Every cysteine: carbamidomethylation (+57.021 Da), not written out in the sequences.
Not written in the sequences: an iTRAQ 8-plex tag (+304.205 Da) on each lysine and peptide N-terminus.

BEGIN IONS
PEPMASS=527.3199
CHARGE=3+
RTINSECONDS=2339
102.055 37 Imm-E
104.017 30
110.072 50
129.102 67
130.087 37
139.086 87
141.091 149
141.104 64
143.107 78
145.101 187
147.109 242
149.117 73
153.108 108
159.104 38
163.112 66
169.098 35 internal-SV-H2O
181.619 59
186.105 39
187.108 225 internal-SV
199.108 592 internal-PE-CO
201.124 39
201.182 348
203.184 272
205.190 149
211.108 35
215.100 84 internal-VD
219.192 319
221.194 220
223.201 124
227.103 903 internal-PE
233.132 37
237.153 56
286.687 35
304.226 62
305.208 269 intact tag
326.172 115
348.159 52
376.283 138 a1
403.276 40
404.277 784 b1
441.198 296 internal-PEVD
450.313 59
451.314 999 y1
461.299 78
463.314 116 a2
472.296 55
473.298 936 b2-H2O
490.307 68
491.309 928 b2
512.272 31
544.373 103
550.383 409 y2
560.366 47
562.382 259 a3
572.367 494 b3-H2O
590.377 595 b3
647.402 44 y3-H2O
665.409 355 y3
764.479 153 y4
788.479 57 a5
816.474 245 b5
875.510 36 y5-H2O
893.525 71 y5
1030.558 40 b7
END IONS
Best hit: VSVPEVDVK
Certainty: confident
Next best: none in contention
Mods: only the fixed ones; Elemental formula: C57[13C]14H122N16[15N]2O21; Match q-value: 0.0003; From protein: AHNAK nucleoprotein (AHNAK, A0A452EPX6); Location: 550-558; Taxon: Capra hircus; Residues whose order the peaks leave open: none

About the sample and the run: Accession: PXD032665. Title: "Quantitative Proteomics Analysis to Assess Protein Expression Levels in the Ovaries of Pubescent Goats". The origin of the sample is Capra hircus. The sample: strain: Anhui white goat; material: ovary; itraq mix: prepubertal and pubertal ovaries. enzyme=trypsin. The instrument was Q Exactive HF.